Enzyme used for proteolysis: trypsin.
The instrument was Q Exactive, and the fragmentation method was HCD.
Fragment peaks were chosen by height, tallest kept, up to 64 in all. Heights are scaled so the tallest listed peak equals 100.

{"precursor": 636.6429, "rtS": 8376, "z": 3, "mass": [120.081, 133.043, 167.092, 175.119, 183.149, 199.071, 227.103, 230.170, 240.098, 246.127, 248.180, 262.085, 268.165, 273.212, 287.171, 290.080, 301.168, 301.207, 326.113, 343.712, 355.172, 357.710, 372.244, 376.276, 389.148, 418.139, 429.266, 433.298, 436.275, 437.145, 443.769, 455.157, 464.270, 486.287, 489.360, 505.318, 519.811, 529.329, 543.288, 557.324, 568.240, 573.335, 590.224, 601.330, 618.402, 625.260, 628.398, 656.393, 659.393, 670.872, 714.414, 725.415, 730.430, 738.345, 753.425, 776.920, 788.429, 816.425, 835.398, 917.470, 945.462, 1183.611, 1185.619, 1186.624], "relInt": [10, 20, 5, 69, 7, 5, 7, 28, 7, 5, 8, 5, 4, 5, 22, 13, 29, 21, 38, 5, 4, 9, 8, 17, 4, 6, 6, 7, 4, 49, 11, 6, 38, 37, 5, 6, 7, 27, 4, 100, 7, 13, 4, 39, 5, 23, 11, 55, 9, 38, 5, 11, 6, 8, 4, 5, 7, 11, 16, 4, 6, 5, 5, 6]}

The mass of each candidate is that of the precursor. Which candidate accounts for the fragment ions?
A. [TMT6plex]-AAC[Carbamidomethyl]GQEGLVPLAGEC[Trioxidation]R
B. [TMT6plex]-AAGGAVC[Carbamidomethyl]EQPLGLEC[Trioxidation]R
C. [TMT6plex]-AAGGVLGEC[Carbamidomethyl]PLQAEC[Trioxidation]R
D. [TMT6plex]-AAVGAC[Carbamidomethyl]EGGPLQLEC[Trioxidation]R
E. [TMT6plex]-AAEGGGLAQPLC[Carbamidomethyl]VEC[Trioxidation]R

Answer: B, [TMT6plex]-AAGGAVC[Carbamidomethyl]EQPLGLEC[Trioxidation]R. Matched b and y fragment ions: 5 for A, 15 for B, 7 for C, 7 for D and 5 for E.

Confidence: high
Peak annotations: y1 (175.119); y2 (326.113); y3 (455.157); y4 (568.240); y5 (625.260); y6 (738.345); y7 (835.398); b1 (301.207); b2 (372.244); b3 (429.266); b4 (486.287); b5 (557.324); b6 (656.393); b7 (816.425); b8 (945.462); y3-H2O (437.145); a1 (273.212); a5 (529.329); a6 (628.398); a7 (788.429); a8 (917.470); internal C[Carbamidomethyl]E-CO (262.085); internal PLG (268.165); internal C[Carbamidomethyl]E (290.080); internal VC[Carbamidomethyl]E (389.148); internal C[Carbamidomethyl]EQ (418.139); Imm-C(cam) (133.043); tag ion (230.170)